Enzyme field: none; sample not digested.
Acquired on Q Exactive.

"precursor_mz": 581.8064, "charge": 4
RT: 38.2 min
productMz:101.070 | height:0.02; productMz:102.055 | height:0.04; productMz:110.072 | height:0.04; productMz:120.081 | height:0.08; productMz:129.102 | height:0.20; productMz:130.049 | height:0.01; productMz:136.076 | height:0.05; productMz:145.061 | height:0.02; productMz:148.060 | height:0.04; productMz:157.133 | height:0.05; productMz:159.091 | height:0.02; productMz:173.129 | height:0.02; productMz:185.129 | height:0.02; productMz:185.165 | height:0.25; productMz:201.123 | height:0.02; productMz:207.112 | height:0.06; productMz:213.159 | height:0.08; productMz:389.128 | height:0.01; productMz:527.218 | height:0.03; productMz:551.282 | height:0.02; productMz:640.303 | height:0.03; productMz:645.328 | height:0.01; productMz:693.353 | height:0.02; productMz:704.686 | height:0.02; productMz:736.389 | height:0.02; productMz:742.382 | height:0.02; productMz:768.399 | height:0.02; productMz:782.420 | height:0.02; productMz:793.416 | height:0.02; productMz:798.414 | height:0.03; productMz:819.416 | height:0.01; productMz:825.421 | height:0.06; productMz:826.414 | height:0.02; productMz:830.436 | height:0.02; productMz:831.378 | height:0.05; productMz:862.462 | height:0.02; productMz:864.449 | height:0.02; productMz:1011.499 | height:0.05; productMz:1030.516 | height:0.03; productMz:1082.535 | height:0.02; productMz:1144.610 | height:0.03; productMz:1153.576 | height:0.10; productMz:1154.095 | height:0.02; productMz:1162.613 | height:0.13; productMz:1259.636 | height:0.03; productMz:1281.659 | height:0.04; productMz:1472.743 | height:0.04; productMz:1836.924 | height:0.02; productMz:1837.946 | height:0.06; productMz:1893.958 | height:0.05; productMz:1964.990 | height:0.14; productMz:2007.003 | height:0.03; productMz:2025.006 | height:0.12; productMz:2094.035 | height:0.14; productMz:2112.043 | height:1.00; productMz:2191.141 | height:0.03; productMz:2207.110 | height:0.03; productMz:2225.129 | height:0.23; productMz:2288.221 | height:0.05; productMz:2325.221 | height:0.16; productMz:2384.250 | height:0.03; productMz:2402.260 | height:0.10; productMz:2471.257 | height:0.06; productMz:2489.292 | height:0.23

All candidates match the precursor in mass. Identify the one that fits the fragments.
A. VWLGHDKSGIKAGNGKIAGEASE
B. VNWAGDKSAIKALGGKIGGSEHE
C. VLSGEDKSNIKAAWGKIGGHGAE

Option C, VLSGEDKSNIKAAWGKIGGHGAE. b and y ions that find a matching peak: 3 for A, 3 for B and 17 for C.

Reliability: 0.99
Peak identities:
148.060: y1+
527.218: y6+
640.303: y7+
768.399: y8+
825.421: y9+
1011.499: y10+
1082.535: y11+
1153.576: y12+
1281.659: y13+
798.414: y16++
862.462: y17++
2025.006: y20+
2112.043: y21+
704.686: y21+++
2225.129: y22+
742.382: y22+++
213.159: b2+
130.049: y1-H2O+
2007.003: y20-H2O+
2094.035: y21-H2O+
2207.110: y22-H2O+
185.165: a2+
145.061: int(SG)
173.129: int(LS-CO)
201.123: int(LS)
389.128: int(SGED)
102.055: immonium E
110.072: immonium H
159.091: immonium W